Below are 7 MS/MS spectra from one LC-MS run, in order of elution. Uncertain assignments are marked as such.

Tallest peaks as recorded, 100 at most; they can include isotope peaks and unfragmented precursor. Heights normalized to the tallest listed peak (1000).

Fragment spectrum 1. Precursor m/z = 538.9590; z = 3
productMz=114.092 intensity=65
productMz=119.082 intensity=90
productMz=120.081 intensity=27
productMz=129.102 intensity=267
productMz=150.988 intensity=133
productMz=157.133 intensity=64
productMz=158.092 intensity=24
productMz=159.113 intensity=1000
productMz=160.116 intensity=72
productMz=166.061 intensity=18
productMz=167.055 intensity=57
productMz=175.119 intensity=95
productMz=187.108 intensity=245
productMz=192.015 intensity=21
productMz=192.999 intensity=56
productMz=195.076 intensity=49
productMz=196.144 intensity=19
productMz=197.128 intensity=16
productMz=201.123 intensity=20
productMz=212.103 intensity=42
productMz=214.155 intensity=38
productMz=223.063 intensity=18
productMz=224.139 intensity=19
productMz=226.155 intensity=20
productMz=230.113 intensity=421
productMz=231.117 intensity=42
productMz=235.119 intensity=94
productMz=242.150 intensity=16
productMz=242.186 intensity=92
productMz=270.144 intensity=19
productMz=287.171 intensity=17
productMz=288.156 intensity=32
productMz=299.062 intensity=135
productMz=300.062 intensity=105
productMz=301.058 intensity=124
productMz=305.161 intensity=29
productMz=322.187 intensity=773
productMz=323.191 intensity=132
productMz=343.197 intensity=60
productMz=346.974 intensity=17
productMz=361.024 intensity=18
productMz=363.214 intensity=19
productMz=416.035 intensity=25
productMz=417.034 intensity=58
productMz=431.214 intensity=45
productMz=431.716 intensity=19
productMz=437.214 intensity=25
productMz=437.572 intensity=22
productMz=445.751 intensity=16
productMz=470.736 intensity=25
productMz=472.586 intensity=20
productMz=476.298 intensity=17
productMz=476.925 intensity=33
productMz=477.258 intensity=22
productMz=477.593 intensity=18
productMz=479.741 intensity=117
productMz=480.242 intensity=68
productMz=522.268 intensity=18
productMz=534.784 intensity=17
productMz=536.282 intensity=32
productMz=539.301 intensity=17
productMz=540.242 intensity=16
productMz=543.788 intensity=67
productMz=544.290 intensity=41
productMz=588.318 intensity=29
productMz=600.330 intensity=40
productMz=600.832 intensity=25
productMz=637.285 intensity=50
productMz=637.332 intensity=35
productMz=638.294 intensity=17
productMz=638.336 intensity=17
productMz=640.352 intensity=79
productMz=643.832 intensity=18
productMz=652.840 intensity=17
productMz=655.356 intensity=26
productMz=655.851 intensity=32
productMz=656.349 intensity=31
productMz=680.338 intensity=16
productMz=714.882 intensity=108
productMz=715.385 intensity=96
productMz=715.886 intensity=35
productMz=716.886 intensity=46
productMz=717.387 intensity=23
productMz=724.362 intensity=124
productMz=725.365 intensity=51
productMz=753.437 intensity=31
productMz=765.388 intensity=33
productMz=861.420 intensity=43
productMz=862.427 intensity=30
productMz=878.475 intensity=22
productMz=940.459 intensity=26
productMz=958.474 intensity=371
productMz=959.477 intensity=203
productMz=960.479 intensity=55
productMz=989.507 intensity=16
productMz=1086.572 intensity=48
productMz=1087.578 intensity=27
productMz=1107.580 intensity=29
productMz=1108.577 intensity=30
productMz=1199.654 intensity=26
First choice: no reliable match

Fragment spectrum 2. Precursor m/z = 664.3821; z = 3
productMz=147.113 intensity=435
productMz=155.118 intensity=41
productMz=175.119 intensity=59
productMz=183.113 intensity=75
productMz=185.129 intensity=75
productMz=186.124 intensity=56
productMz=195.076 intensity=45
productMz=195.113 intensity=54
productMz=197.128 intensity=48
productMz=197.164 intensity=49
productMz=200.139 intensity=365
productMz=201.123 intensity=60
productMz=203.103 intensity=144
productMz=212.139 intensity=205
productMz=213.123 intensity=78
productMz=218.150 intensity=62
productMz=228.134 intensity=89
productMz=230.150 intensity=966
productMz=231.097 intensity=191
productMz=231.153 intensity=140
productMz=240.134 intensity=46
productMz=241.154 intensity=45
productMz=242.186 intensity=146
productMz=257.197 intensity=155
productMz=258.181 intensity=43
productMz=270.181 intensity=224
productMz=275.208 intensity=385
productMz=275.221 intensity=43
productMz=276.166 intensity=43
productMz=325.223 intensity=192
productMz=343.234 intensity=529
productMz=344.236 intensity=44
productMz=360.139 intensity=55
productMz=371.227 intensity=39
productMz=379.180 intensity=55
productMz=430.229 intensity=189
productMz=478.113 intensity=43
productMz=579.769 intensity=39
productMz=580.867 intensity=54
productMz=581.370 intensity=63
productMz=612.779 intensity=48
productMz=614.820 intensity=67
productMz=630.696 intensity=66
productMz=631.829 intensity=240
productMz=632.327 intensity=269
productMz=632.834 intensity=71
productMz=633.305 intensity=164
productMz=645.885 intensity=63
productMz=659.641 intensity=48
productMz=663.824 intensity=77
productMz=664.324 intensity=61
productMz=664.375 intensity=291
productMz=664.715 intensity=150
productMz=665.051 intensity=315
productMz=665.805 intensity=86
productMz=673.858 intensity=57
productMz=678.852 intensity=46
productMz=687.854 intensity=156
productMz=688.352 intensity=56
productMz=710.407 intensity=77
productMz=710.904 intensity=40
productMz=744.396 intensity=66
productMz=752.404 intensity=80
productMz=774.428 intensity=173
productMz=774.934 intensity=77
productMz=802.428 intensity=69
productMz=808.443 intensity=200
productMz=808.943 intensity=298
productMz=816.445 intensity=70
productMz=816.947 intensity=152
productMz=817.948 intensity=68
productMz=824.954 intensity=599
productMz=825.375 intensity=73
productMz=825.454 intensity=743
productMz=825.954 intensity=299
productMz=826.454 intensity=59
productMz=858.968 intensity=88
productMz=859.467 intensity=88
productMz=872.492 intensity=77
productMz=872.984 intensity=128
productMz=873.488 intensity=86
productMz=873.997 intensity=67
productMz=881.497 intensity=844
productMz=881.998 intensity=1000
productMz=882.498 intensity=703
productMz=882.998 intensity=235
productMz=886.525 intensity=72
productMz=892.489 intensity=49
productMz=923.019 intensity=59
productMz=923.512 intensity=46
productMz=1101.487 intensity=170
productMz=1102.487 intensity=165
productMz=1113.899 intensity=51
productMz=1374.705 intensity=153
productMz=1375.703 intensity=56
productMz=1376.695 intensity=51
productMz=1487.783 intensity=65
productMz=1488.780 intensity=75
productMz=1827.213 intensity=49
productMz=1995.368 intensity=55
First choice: none found

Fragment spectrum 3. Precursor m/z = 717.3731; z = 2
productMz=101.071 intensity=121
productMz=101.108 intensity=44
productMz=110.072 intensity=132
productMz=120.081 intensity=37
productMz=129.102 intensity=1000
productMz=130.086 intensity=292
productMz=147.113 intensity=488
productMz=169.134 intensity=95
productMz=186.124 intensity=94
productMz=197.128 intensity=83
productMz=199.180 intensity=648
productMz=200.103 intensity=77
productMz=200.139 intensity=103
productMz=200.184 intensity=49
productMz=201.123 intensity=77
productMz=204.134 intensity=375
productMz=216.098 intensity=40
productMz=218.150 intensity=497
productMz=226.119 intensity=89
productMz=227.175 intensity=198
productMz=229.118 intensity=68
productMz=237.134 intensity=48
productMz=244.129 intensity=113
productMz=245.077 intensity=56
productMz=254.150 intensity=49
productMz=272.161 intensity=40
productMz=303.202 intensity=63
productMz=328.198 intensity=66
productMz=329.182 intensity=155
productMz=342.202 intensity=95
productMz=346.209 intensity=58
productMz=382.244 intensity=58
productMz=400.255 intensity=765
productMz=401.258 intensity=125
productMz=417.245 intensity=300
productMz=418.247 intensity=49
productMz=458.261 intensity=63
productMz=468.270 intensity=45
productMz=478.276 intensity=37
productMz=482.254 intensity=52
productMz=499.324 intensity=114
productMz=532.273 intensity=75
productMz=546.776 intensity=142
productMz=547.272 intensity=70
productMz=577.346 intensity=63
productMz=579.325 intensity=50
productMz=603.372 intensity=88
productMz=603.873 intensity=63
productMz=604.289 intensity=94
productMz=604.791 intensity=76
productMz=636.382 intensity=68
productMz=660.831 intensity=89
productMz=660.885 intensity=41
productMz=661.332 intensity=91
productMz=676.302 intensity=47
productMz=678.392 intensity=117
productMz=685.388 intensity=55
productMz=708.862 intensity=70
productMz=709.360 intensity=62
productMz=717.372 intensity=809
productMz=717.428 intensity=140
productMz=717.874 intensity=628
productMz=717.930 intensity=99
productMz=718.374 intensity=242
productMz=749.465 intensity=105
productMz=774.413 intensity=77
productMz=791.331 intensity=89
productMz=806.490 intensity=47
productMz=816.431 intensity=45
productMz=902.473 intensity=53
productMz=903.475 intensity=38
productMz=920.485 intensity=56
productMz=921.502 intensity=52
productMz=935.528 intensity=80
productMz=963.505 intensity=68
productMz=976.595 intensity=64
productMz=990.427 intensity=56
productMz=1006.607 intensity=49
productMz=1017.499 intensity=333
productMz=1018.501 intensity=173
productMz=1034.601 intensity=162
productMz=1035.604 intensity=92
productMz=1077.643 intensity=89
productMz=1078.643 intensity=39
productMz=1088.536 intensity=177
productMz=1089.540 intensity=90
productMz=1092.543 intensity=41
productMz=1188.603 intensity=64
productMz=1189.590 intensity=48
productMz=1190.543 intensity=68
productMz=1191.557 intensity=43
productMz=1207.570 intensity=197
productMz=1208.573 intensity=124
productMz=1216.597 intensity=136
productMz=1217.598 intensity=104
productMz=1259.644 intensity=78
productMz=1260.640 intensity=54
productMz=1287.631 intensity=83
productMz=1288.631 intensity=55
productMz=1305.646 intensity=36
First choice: KDEAQMLDTALAK
Posterior probability: 30%
Runners-up: something unlisted, 70%
Matched peaks:
* 147.11 = y1+
* 218.15 = y2+
* 1305.65 = y12+
* 244.13 = b2+
* 1216.60 = b11+
* 1287.63 = b12+
* 129.10 = y1-H2O+
* 130.09 = y1-NH3+
* 200.14 = y2-H2O+
* 201.12 = y2-NH3+
* 226.12 = b2-H2O+
* 101.11 = a1+
* 1188.60 = a11+
* 708.86 = p-NH3++
* 717.37 = p++
* 101.07 = Q immonium
* 709.36 = p-NH3++ 13C
* 717.87 = p++ 13C
* 718.37 = p++ 13C2
* 1217.60 = b11+ 13C
* 1288.63 = b12+ 13C
Probable second peptide in the scan: LDKTNIIHVPVGK, charge 2, m/z 717.43; its peaks: y2+ 204.13, b2+ 229.12, y3+ 303.20, y4+ 400.26, b4+ 458.26, y5+ 499.32, y6+ 636.38, b6+ 685.39, y7+ 749.47, b8+ 935.53, y9+ 976.60, b9+ 1034.60, y10+ 1077.64

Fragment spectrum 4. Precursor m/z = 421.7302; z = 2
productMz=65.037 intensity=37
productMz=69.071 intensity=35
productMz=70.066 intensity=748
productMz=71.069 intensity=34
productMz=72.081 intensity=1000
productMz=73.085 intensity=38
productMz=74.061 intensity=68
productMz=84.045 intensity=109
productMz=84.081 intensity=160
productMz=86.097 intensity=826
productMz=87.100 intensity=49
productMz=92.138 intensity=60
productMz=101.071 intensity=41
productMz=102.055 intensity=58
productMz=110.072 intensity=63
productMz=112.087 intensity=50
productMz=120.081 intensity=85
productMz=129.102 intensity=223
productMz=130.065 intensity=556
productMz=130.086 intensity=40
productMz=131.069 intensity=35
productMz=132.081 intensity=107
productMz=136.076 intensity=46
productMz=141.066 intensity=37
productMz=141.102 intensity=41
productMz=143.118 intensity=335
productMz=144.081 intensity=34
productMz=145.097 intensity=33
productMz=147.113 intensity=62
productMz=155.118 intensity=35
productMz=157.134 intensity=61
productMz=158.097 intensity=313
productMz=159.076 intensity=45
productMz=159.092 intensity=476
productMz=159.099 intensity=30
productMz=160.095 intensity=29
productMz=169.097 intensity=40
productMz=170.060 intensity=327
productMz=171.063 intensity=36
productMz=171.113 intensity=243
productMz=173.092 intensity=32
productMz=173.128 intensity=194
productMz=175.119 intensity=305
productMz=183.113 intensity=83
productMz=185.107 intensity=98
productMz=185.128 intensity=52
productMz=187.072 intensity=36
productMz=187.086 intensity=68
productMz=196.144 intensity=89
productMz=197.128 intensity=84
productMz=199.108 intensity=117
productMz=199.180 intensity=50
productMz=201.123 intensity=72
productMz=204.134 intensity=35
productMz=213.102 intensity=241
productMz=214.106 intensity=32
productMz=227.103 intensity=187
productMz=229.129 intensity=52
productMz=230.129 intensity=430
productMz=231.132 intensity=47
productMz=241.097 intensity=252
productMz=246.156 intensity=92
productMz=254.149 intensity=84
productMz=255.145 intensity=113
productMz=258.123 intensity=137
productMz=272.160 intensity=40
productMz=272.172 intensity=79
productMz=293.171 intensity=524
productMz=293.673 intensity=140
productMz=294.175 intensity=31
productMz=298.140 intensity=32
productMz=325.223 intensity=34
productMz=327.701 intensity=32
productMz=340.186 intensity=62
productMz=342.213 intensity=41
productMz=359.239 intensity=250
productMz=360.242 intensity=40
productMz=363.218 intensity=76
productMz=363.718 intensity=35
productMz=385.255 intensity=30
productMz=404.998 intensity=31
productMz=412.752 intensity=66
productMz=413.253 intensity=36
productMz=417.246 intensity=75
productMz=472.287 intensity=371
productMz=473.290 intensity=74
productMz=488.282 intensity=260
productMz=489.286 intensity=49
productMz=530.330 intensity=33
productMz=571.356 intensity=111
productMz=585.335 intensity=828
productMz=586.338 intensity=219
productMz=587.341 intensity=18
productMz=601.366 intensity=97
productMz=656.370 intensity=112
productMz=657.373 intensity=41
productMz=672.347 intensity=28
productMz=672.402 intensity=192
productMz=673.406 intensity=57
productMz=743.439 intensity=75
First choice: not identified
A peptide near this m/z would explain some peaks: VATVSLPR, charge 2, m/z 421.76; its peaks: b2+ 171.11, y1+ 175.12, b3+ 272.16, y2+ 272.17, y3+ 385.26, y4+ 472.29, y5+ 571.36, y6+ 672.40, y7+ 743.44

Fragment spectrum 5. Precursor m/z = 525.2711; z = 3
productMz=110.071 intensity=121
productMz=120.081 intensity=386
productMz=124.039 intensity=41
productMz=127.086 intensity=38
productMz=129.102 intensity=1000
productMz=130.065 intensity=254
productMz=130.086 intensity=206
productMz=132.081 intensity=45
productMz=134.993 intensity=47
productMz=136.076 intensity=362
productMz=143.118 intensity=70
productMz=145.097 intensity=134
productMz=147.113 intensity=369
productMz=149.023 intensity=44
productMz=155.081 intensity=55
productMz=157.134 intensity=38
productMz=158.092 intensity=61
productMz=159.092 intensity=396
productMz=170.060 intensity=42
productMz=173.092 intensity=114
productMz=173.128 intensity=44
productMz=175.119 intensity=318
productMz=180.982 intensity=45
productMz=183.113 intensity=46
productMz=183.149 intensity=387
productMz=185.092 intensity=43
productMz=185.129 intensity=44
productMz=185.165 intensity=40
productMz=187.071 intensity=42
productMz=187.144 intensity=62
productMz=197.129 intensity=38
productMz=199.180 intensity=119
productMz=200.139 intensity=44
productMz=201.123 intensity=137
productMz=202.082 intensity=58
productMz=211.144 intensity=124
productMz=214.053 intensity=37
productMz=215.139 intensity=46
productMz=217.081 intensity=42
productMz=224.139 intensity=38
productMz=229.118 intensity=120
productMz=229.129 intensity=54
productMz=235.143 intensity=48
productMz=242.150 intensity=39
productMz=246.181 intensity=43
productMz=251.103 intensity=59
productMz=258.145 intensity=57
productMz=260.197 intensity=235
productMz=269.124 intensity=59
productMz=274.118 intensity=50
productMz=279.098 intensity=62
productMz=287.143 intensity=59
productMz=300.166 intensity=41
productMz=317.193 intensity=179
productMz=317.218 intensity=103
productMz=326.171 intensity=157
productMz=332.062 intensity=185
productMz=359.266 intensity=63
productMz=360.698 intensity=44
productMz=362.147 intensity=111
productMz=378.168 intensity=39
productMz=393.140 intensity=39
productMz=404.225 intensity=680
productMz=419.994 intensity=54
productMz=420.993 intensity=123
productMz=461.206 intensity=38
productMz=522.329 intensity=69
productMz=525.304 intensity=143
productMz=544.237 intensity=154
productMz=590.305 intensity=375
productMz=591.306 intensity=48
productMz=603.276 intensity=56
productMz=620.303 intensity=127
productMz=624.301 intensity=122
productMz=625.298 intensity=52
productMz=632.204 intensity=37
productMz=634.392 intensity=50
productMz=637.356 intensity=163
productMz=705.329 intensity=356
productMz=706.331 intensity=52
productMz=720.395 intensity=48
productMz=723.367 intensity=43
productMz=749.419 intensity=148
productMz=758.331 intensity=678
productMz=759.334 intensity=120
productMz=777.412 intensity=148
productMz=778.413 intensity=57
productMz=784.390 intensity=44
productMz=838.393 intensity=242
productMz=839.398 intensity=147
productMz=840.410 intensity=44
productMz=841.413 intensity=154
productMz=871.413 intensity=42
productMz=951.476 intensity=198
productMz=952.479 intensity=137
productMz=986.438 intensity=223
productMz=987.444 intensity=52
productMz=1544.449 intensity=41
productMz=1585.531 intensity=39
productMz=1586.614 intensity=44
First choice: VKYDNLGM[Oxidation]DYVLK
Posterior probability: 99%
Explained intensity: 25% | Order not shown by the fragments: V1-N5
Matched peaks:
* 147.11 = y1+
* 260.20 = y2+
* 359.27 = y3+
* 522.33 = y4+
* 637.36 = y5+
* 784.39 = y6+
* 841.41 = y7+
* 620.30 = b5+
* 129.10 = y1-H2O+
* 130.09 = y1-NH3+
* 720.40 = y6-CH4SO+
* 777.41 = y7-CH4SO+
* 211.14 = b2-NH3+
* 603.28 = b5-NH3+
* 136.08 = Y immonium
* 778.41 = y7-CH4SO+ 13C

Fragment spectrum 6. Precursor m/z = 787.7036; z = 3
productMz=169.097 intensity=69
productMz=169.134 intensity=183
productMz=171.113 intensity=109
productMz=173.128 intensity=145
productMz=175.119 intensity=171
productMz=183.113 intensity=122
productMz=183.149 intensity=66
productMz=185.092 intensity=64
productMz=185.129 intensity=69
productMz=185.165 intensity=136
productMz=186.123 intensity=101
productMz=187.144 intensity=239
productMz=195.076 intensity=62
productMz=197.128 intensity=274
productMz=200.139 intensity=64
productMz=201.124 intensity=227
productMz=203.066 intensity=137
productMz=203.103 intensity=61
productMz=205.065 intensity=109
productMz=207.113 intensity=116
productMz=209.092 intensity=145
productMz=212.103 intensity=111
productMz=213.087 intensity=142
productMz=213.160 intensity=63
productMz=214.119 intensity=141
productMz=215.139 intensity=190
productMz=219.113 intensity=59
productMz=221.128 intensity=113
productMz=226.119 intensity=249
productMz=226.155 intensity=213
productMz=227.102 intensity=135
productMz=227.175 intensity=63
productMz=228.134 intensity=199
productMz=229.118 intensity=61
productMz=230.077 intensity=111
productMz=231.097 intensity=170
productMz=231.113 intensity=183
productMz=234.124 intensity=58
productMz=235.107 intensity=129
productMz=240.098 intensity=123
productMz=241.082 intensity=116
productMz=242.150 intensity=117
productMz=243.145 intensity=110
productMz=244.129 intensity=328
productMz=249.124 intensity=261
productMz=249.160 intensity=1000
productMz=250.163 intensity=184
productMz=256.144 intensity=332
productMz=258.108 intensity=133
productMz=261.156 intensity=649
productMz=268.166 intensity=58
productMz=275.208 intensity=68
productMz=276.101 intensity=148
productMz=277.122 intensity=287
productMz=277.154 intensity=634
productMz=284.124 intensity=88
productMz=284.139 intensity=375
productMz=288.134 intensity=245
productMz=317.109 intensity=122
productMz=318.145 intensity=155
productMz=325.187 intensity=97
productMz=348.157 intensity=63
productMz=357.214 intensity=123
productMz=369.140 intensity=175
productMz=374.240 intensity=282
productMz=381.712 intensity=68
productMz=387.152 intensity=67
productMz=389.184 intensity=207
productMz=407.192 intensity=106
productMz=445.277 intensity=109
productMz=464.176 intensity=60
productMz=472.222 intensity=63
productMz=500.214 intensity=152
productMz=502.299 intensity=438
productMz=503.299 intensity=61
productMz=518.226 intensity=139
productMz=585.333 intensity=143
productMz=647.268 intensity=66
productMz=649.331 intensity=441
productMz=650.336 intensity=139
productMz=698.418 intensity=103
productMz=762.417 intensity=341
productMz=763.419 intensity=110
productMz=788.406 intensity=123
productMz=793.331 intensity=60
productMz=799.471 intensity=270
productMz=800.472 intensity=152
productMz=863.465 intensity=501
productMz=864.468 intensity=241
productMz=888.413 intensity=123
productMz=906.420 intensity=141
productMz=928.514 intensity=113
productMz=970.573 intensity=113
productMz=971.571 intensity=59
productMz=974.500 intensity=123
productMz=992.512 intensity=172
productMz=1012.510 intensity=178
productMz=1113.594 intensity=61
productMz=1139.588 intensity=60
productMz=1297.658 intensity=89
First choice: no reliable match

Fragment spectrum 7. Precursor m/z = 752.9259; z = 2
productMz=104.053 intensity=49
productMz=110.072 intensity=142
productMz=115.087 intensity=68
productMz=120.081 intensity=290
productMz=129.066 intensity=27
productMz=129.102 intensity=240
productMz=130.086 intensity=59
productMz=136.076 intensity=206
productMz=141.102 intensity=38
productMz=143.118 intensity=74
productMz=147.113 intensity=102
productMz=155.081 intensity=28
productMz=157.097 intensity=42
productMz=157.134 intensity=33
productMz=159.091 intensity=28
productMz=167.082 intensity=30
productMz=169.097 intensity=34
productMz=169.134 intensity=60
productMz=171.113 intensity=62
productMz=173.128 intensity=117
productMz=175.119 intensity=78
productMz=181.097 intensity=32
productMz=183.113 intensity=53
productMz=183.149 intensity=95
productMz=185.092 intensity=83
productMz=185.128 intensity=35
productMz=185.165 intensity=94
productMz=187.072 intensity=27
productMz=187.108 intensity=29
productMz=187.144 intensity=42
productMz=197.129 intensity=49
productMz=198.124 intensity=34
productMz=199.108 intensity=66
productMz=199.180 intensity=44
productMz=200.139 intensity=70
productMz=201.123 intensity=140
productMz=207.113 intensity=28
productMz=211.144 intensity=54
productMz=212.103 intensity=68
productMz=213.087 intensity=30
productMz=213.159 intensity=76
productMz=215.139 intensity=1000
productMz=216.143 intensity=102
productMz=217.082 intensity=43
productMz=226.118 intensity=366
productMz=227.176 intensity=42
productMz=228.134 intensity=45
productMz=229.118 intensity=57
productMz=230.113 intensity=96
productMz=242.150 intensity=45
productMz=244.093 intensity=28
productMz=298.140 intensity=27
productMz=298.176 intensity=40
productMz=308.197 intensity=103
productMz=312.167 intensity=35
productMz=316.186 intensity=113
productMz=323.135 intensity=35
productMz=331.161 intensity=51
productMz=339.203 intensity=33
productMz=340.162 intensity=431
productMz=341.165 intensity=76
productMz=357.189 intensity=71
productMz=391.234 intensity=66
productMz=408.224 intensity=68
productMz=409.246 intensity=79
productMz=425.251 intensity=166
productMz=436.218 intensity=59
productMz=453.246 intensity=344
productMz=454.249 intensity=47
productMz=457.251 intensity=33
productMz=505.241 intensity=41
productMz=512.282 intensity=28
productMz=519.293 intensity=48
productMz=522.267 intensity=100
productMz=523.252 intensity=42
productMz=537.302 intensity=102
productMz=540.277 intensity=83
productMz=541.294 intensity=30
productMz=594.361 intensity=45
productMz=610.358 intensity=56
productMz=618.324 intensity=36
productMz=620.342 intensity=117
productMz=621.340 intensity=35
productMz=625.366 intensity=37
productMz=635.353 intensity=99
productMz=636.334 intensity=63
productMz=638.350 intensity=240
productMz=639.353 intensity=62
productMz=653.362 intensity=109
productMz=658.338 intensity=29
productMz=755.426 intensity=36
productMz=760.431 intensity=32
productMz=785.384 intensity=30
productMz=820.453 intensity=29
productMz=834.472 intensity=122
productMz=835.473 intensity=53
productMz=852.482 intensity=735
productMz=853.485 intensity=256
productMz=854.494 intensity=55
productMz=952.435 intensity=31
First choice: none found

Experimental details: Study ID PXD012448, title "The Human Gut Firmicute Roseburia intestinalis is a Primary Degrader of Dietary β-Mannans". This one is from Roseburia intestinalis L1-82. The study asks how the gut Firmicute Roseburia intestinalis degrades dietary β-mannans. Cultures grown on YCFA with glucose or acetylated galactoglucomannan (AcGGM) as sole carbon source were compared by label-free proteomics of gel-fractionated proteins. Conditions of this sample: strain: L1-82; genome: PRJNA30005; medium: YCFA with 0.5% acetylated galactoglucomannan; time: mid-exponential phase. Cleavage enzyme: trypsin. Recorded with HCD fragmentation (instrument: Q Exactive).